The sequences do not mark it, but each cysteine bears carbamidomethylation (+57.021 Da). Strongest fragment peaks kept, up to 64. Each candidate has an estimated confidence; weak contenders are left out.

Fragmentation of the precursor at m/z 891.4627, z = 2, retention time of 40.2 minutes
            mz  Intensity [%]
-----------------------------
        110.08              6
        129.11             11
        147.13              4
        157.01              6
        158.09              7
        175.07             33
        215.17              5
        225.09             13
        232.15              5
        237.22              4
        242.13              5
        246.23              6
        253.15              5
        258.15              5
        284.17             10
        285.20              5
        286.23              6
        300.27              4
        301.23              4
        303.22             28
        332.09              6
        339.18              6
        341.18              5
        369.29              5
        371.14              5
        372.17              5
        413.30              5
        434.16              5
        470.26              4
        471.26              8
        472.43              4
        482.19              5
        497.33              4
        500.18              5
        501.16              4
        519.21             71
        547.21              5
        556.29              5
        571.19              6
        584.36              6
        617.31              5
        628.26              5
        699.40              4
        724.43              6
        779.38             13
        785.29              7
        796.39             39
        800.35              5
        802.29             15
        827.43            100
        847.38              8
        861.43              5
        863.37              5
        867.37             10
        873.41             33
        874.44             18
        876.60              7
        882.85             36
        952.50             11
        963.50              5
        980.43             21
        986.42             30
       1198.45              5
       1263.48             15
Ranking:
* RIVQSPDAIPADSEAGR	99%
Formula: C74H124N24O27; Precursor mass error: +2.3 ppm; Share of listed intensity explained: 49%; Bond coverage: 10 of 16
Peak identities:
y1 +R	175.07
y2 +G	232.15
y3 +A	303.22
y5 +SE	519.21
y8 +PAD	802.29
y10 +AI	986.42
y12 +PD	1198.45
b3 +RIV	369.29
b4 +Q	497.33
b5 +S	584.36
b7 +PD	796.39
b8 +A	867.37
b9 +I	980.43
b12 +PAD	1263.48
y1-H2O	157.01
y1-NH3	158.09
y8-NH3	785.29
b2-NH3	253.15
b7-NH3	779.38
b9-NH3	963.50
a1	129.11
a2	242.13
a3	341.18
a5	556.29
a9	952.50

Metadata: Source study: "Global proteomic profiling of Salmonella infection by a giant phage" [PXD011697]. Sample source (organism): Salmonella phage SPN3US. Sample details: material: cells; medium: M9CA medium with glucose. Digested with trypsin. Data acquired on Orbitrap Fusion Lumos. Fragment m/z values are accurate only to about 0.5.